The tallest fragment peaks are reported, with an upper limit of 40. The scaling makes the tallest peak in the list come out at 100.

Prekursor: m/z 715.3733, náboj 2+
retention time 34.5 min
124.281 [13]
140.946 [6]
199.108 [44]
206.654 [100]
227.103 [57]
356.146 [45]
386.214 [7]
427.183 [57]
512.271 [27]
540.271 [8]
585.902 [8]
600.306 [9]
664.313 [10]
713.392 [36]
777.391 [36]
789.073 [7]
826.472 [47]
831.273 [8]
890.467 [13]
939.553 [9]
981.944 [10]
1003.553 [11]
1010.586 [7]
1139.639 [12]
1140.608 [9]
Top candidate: PEEALIIVDM[+15.9949]QR
How sure: 0.99
Formula: C61H104N16O21S | Cleavages seen: 6 of 11 | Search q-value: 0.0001 | From protein: nicotinamidase (PFDSM3638_05535, A0A5C0XVE1) | Residues: 2-13 | Neutral mass: 1428.732 Da
Annotated peaks: {"a2": 199.108, "b2": 227.103, "b3": 356.146, "y3-CH4SO": 386.214, "b4": 427.183, "a5": 512.271, "b5": 540.271, "y5-CH4SO": 600.306, "y5": 664.313, "y6-CH4SO": 713.392, "y6": 777.391, "y7": 890.467, "y8": 1003.553, "y10-CH4SO": 1139.639}

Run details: Sample from Pyrococcus furiosus. Proteins were subjected to digestion with trypsin. The instrument used was Q Exactive HF.